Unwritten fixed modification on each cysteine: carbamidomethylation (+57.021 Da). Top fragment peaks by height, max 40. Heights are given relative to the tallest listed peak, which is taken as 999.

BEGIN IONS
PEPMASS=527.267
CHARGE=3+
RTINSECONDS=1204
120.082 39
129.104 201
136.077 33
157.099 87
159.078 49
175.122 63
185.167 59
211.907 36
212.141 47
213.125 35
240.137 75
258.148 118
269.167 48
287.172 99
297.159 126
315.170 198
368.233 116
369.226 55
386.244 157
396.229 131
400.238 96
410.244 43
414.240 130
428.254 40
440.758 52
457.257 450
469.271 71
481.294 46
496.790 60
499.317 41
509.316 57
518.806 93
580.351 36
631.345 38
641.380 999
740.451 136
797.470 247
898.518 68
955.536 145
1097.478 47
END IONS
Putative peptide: EKPKPDAYDMMVR (confidence 90%)
PTMs: none
Elemental formula: C68H110N18O21S2
Calculated monoisotopic mass: 1578.7534 Da
Share of listed intensity explained: 8%
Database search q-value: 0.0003
Source protein: Nucleolar protein 14 (NOP14, P78316)
Taxon: Homo sapiens
Order not shown by the fragments: E1-K2, P3-K4, D6-V12
Peak labels: 175.122 is y1 +R | 1097.478 is y9 | 258.148 is b2 +EK | 580.351 is b5 +PKP | 240.137 is b2-H2O | 136.077 is immonium Y

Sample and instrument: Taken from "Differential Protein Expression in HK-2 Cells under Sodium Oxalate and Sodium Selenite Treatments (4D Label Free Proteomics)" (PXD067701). Sample from Homo sapiens. The sample: strain: HK-2; material: cells. The protease used was trypsin. Instrument: Q Exactive; fragmentation: HCD.